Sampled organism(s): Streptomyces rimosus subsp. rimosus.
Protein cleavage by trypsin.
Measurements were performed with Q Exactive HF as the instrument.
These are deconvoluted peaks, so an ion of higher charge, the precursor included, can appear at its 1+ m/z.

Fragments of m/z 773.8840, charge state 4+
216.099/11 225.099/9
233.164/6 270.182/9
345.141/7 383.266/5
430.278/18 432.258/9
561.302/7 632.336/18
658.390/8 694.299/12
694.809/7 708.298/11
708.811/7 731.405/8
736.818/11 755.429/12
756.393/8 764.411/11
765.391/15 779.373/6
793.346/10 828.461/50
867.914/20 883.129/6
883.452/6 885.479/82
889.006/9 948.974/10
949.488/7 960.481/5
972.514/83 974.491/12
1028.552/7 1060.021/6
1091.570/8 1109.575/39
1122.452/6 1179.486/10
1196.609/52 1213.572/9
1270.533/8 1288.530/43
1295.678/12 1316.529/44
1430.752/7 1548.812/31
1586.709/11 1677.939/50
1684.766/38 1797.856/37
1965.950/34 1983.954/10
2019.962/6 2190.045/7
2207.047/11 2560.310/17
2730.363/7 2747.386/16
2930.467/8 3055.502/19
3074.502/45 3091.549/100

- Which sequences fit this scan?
  1. SGAETSHEGHEGHVGIVLVSHSGPVAESVAR	confident

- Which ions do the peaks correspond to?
  432.258 = y4, 561.302 = y5, 632.336 = y6, 731.405 = y7, 828.461 = y8, 885.479 = y9, 972.514 = y10, 1109.575 = y11, 1196.609 = y12, 1295.678 = y13, 1677.939 = y17, 889.006 = y18²⁺, 2560.310 = y25, 883.129 = y26³⁺, 216.099 = b3, 345.141 = b4, 1122.452 = b11, 1179.486 = b12, 1316.529 = b13, 708.298 = b14²⁺, 736.818 = b15²⁺, 793.346 = b16²⁺, 1684.766 = b17, 1797.856 = b18, 948.974 = b19²⁺, 1983.954 = b20, 1091.570 = y11-H2O, 2730.363 = y27-H2O, 2930.467 = y29-H2O, 1965.950 = b20-H2O, 2190.045 = b22-H2O, 1288.530 = a13, 225.099 = SH internal, 270.182 = VGI internal, 383.266 = GIVL internal

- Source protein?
  phosphoenolpyruvate--glycerone phosphotransferase (dhaM, A0ABY3ZC83), residues 2 to 32.

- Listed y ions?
  y4, y5, y6, y7, y8, y9, y10, y11, y12, y13, y17, y18, y25 and y26.

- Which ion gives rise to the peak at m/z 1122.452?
  m/z 1122.452 is b11: the first 11 residues (SGAETSHEGHE), charge 1+.